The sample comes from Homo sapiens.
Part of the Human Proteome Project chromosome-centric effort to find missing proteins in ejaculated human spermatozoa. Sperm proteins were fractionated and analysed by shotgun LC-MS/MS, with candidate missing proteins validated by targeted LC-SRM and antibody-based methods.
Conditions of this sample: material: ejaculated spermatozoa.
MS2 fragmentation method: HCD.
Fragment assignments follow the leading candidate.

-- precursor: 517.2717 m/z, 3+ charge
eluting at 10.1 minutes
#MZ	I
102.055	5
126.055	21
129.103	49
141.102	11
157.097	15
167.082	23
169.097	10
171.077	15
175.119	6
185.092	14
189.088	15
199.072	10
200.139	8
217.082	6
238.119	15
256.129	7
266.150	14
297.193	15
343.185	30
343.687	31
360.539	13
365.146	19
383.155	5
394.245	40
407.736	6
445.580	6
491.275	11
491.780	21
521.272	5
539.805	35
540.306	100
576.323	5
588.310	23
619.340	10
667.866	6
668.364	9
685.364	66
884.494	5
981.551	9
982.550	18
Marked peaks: {"175.119": "y1", "343.687": "y6++", "407.736": "y7++", "982.550": "y9", "491.780": "y9++", "540.306": "y10++", "619.340": "y12++", "667.866": "y13++", "445.580": "y13+++", "238.119": "y4-NH3++", "199.072": "b2-NH3", "383.155": "b4-NH3", "521.272": "b11-NH3++", "668.364": "y13++ 13C"}
Proposed peptide: QSPSAPPAKPPSTQ[+0.9840]R [toss-up, 60%]; or Q[+0.9840]SPSAPPAKPPSTQR [long shot, 25%]
The peaks do not settle the modification site.
Protein match: A-kinase anchor protein 4 (AKAP4, Q5JQC9)
Location: 189-203
Observed mass: 1548.793 Da